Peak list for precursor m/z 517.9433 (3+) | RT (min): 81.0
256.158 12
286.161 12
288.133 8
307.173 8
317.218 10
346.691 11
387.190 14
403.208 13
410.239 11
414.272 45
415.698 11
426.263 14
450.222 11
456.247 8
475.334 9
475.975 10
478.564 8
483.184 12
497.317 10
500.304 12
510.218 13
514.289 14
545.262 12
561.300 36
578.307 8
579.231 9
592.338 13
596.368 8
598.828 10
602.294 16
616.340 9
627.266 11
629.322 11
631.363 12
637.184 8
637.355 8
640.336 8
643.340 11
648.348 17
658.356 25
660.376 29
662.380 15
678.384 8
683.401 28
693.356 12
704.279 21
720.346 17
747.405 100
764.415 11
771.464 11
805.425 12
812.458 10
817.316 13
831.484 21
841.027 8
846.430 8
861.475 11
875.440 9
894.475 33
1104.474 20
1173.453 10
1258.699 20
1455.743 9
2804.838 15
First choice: WKETLFSVM(+15.99)PGLK (near certain)
Mods: oxidation on M9
Explained intensity: 33%
Cleavages seen: 6 of 12
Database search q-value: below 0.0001
Source protein: Inter-alpha-trypsin inhibitor heavy chain H4 (ITIH4, Q14624)
Residues: 814-826
Neutral mass: 1550.808 Da
Residues whose order the peaks leave open: W1-L5, G11-K13
Fragment matches:
317.218 y3
414.272 y4
561.300 y5
640.336 b5-H2O
643.340 y6-NH3
658.356 b5
660.376 y6
747.405 y7
805.425 b6
875.440 b7-NH3
894.475 y8

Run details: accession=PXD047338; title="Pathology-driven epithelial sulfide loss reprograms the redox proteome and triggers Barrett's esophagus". Material from Homo sapiens was analysed. The study examines protein persulfidation and total proteome changes in esophageal epithelium across healthy squamous, reflux-exposed (GERD) and metaplastic (Barrett's esophagus) tissue from patients. Experimental models altering hydrogen sulfide levels are also used. Experimental condition: material: esophageal biopsy. Protein cleavage by trypsin. For these measurements the instrument was timsTOF Pro 2.